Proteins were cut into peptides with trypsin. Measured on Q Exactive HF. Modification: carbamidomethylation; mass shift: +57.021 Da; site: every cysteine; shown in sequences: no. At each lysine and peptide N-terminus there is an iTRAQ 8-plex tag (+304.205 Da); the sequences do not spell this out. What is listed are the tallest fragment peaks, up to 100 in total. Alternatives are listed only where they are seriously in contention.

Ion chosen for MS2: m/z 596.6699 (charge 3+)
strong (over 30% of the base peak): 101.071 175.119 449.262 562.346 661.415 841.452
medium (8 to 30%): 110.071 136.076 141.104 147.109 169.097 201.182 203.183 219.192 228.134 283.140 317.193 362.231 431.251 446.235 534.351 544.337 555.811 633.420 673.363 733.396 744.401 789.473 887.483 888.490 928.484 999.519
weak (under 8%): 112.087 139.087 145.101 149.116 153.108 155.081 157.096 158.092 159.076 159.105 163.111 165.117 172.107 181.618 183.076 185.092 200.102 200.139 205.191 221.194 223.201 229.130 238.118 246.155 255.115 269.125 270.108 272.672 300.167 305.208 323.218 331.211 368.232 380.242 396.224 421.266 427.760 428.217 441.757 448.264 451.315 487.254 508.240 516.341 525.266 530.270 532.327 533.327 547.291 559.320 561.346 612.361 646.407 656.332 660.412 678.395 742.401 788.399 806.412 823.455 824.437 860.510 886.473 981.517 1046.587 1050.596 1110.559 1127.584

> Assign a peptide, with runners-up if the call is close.
- GSLVQASPANLEAAR 99%

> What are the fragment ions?
175.119 (y1), 246.155 (y2), 317.193 (y3), 446.235 (y4), 559.320 (y5), 673.363 (y6), 744.401 (y7), 841.452 (y8), 928.484 (y9), 999.519 (y10), 1127.584 (y11), 362.231 (b1), 449.262 (b2), 562.346 (b3), 661.415 (b4), 789.473 (b5), 860.510 (b6), 158.092 (y1-NH3), 229.130 (y2-NH3), 300.167 (y3-NH3), 656.332 (y6-NH3), 981.517 (y10-H2O), 1110.559 (y11-NH3), 431.251 (b2-H2O), 544.337 (b3-H2O), 421.266 (a2), 534.351 (a3), 633.420 (a4), 141.104 (int(PA-CO)), 157.096 (int(SP-CO)), 159.076 (int(AS)), 169.097 (int(PA)), 172.107 (int(QA-CO)), 185.092 (int(SP)), 200.102 (int(QA)), 200.139 (int(VQ-CO)), 228.134 (int(VQ)), 283.140 (int(PAN)), 396.224 (int(PANL)), 525.266 (int(PANLE)), 101.071 (Imm-Q), 112.087 (Imm-R-NH3)

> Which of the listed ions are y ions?
y1, y2, y3, y4, y5, y6, y7, y8, y9, y10 and y11.

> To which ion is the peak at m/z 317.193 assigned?
That's y3 at m/z 317.193, in other words the last 3 residues (AAR), charge 1+.

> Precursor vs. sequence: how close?
theoretical_mz=596.6687; error=+1.9 ppm.